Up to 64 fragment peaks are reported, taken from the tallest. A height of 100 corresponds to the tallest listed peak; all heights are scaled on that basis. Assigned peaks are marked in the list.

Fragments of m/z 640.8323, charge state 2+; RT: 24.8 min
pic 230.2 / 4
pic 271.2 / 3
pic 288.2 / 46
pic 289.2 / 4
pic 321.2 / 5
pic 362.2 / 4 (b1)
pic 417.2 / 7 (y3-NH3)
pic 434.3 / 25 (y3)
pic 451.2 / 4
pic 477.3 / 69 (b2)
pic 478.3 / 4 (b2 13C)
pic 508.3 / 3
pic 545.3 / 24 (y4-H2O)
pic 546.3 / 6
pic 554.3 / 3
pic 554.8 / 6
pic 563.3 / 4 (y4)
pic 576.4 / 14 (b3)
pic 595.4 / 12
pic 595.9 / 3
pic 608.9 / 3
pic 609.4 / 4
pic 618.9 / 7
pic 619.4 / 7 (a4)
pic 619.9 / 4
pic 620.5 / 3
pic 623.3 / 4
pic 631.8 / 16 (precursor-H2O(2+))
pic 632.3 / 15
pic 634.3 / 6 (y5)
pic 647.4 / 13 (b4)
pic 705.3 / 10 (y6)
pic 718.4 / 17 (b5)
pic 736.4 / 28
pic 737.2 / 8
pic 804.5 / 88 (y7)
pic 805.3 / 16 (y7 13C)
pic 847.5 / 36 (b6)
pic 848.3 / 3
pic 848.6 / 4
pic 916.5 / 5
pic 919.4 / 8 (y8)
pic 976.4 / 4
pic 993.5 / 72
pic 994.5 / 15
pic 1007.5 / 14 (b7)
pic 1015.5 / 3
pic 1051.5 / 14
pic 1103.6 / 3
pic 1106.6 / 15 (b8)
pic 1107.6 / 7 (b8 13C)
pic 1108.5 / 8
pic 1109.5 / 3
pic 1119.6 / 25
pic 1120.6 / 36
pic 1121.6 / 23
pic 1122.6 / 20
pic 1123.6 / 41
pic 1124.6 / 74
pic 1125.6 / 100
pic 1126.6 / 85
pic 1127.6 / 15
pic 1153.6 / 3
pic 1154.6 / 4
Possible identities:
1) [+304.2071]-GDVAAEC[+57.0215]VR - 99%
Calculated mass: 1279.6515 Da | Precursor error: -1.2 ppm | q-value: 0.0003 | Precursor neutral mass: 1279.650 Da | Order taken from the database: none

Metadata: Organism of origin: Homo sapiens. Sample details: strain: Ramos; material: cells; extract: streptavidin enrichment of probe-labelled proteins (protein-directed ABPP); method: TMT multiplex, MS3, Orbitrap; multiplexed conditions: DMSO or competitors FWG-1A, FWG-1B, FWG-2A, FWG-2B (50 µM, 3 h) followed by alkyne probes FWG-3A, FWG-3B, FWG-4A, FWG-4B (10 µM, 1 h); fraction: 03. Proteolytic enzyme: trypsin. The fragments were produced by CID. Low-resolution MS/MS; allow 0.5 m/z on fragment masses.